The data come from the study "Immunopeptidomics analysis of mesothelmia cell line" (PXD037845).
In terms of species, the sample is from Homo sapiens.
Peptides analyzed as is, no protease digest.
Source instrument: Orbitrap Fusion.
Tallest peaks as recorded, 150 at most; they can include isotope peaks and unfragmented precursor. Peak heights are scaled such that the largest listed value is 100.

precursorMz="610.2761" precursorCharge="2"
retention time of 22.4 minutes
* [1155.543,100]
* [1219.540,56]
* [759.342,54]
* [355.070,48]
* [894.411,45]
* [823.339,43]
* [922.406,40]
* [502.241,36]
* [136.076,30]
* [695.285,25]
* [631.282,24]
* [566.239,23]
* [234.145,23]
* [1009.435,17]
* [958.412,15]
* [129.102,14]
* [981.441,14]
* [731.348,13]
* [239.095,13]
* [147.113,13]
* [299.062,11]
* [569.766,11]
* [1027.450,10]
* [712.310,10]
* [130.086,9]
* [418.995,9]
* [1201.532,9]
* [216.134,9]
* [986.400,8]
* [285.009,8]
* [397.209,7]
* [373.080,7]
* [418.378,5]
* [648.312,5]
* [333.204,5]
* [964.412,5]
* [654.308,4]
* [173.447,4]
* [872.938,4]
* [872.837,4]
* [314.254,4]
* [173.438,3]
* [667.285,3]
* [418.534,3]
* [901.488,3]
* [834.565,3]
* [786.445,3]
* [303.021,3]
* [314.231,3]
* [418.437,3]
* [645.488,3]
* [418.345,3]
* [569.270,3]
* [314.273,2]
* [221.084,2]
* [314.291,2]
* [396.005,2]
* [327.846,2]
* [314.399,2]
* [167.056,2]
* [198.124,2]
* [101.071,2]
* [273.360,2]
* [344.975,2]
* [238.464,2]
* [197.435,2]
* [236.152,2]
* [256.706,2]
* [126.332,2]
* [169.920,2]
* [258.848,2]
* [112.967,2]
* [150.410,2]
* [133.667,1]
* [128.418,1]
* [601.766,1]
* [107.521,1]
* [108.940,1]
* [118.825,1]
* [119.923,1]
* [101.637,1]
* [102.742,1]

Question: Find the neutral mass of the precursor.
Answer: 1218.538 Da, where the mass equals 2 times (m/z − 1.00728).

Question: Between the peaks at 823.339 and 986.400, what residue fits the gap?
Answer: Delta = 163.061; match: tyrosine (Y) (residue mass 163.063).

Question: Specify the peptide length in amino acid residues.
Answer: Residue count: 9.

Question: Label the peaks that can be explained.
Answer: 101.071 = immonium Q; 129.102 = y1-18; 130.086 = y1-17; 136.076 = immonium Y; 147.113 = y1; 216.134 = y2-18; 234.145 = y2; 397.209 = y3; 502.241 = b4-64; 566.239 = b4; 601.766 = parent-17(2+); 631.282 = b5-64; 654.308 = y5; 667.285 = a5; 695.285 = b5; 759.342 = b6-64; 823.339 = b6; 922.406 = b7-64; 958.412 = a7; 986.400 = b7; 1009.435 = b8-64; 1219.540 = parent

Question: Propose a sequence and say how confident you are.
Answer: RM(+15.99)FDEQYSK
Confidence in the match: 99%